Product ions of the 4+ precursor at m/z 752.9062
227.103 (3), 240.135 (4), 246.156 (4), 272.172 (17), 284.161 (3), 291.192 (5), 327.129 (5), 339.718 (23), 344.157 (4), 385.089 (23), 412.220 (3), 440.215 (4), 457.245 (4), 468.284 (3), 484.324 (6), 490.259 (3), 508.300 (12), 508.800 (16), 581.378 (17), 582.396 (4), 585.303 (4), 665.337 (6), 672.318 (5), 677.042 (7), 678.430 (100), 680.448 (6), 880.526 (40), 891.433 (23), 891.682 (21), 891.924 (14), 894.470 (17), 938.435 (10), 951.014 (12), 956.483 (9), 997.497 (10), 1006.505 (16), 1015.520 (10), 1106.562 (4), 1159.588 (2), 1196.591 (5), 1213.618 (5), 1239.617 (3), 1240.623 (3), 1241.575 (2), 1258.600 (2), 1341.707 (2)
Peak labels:
- 484.324: y(4)
- 581.378: y(5)
- 291.192: y(5)(2+)
- 678.430: y(6)
- 339.718: y(6)(2+)
- 880.526: y(8)
- 344.157: b(3)
- 457.245: b(4)
- 585.303: b(5)
- 1213.618: b(11)
- 1341.707: b(12)
- 1015.520: b(20)(2+)
- 327.129: b(3)-NH3
- 440.215: b(4)-NH3
- 997.497: b(9)-NH3
- 1196.591: b(11)-NH3
- 956.483: b(19)-NH3(2+)
- 1006.505: b(20)-H2O(2+)
- 1106.562: b(22)-H2O(2+)
Putative peptide: QSQIQKEATAQKPTASSGSTVTTPPPLVR - strong
Modified residues: none
Monoisotopic mass: 3007.5938 Da
Error: +0.6 ppm
Explained intensity: 54%
Cleavages seen: 10 of 28
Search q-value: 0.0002
Protein's organism: Mus musculus
Observed mass: 3007.596 Da
Order taken from the database: Q1-Q3, K6-Q11, P13-T20, P26-R29

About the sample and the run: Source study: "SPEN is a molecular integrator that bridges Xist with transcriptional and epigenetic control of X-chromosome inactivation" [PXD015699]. Species of origin: Mus musculus. Sample details: material: nuclear extract; extract: GFP-trap immunoprecipitate. For digestion, trypsin was used. The measurements used Q Exactive HF-X as the mass spectrometer and HCD for fragmentation.